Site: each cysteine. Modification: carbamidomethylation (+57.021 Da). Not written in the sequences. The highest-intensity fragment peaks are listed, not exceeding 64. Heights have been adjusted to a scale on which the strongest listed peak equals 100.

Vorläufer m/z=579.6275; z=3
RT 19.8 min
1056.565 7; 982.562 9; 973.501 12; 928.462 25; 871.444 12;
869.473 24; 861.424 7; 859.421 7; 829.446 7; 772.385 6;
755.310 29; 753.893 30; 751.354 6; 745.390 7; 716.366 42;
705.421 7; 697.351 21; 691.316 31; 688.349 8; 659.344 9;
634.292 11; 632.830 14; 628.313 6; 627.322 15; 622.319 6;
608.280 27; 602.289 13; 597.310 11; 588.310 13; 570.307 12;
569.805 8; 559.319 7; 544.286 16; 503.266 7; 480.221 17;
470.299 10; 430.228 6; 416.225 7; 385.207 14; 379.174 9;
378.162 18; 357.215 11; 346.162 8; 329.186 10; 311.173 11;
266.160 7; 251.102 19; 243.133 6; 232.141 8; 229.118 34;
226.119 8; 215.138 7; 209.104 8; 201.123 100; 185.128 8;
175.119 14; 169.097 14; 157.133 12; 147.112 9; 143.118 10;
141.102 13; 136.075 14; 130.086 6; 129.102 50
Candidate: LKDLPASSGIM(ox)QTM(ox)GR
Reliability: confident
Alternatives: none in contention
Modifications: oxidation on M11 and oxidation on M14; Formula: C71H125N21O25S2; Error: +0.6 ppm; Matched intensity: 29%
What each peak is:
  175.119 y1
  232.141 y2
  346.162 y6-64^2
  357.215 b3
  378.162 y6^2
  379.174 y3
  416.225 y4-64
  470.299 b4
  480.221 y4
  544.286 y5-64
  602.289 y12-64^2
  608.280 y5
  634.292 y12^2
  691.316 y6-64
  755.310 y6
  861.424 y8-64
  869.473 b9
  982.562 b10
Further peaks fit a co-eluting peptide: ALGSIGAGTTPGR (2+), giving b2 185.128, y6 588.310, y7 659.344, y8 716.366, b10 829.446, y11 973.501

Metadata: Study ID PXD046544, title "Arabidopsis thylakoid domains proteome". Sample organism: Arabidopsis thaliana. Sample conditions: strain: Col-0; genotype: wild type; material: thylakoid stroma lamellae fraction. The digest was prepared with trypsin. The instrument in this experiment was Q Exactive; ions were fragmented by HCD.